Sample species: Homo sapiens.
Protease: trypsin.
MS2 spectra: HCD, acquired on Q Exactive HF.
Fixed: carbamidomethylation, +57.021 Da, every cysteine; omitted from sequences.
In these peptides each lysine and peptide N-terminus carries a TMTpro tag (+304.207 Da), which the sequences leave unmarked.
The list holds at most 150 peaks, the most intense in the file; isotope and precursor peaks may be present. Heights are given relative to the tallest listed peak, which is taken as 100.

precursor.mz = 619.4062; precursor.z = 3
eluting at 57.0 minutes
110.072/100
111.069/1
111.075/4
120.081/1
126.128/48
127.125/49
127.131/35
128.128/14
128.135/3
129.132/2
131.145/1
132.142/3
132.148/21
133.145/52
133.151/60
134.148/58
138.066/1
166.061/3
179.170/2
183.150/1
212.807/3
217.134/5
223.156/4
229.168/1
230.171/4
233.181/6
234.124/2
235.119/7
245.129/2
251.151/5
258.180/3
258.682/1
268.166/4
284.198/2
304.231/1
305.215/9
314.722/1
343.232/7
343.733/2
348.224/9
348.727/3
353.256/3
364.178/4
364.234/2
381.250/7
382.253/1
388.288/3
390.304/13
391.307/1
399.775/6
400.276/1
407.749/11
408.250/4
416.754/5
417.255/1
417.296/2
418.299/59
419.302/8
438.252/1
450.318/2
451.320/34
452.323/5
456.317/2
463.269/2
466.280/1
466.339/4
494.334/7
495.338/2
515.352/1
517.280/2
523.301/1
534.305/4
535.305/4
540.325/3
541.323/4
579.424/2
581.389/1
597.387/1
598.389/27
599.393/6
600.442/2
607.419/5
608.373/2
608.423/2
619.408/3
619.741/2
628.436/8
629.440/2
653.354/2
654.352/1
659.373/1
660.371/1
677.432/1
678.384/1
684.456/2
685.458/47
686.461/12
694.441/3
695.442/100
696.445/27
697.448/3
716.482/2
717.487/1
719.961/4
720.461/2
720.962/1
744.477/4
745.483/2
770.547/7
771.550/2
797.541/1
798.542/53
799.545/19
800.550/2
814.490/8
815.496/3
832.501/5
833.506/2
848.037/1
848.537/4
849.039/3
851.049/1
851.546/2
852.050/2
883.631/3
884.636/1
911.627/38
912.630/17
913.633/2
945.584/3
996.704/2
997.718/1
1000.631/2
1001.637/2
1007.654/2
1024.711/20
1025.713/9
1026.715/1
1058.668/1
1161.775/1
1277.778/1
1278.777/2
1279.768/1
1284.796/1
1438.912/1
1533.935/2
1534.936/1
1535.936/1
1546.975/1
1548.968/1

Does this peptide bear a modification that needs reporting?
Negative.

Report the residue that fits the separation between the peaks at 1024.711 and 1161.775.
Peak-to-peak difference 137.064; matches histidine (H), residue mass 137.059.

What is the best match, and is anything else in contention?
LPLGLLLHPFK (high)

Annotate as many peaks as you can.
695.442: y3, 110.072: H immonium, 133.151: reporter, 418.299: b1, 134.148: reporter, 798.542: b5, 133.145: reporter, 127.125: reporter, 126.128: reporter, 685.458: b4, 911.627: b6, 127.131: reporter, 451.320: y1, 696.445: y3 13C, 598.389: y2, 132.148: reporter, 1024.711: b7, 799.545: b5 13C, 912.630: b6 13C, 128.128: reporter, 390.304: a1, 686.461: b4 13C, 348.224: y3 2+, 305.215: cleaved tag, 1025.713: b7 13C, 419.302: b1 13C, 628.436: b3, 814.490: y4-H2O, 381.250: int PLGL, 494.334: int PLGLL, 770.547: a5, 235.119: int HP, 599.393: y2 13C, 416.754: y4 2+, 832.501: y4, 607.419: int PLGLLL, 251.151: int LH, 452.323: y1 13C, 217.134: int PF-CO, 719.961: y10 2+, 111.075: H immonium 13C, 223.156: int LH-CO, 268.166: int PLG, 128.135: reporter, 883.631: a6, 815.496: y4-H2O 13C, 697.448: y3 13C2, 694.441: b10-H2O 2+, 619.408: precursor 3+, 945.584: y5, 132.142: reporter, 348.727: y3 2+ 13C, 619.741: precursor 3+ 13C, 720.461: y10 2+ 13C, 800.550: b5 13C2, 284.198: int LGL, 771.550: a5 13C, 495.338: int PLGLL 13C, 833.506: y4 13C, 600.442: a3, 913.633: b6 13C2, 245.129: int PF, 129.132: reporter, 608.423: int PLGLLL 13C, 629.440: b3 13C, 364.234: int LLH, 884.636: a6 13C, 1438.912: y10, 391.307: a1 13C, 131.145: reporter, 720.962: y10 2+ 13C2, 581.389: b8 2+, 1026.715: b7 13C2, 417.255: y4 2+ 13C, 677.432: y3-H2O, 382.253: int PLGL 13C, 1161.775: b8, 515.352: b2, 1058.668: y6, 120.081: F immonium

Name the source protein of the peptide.
Protein transport protein Sec24A (SEC24A, O95486), residues 405 to 415.

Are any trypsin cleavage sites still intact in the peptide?
None were missed.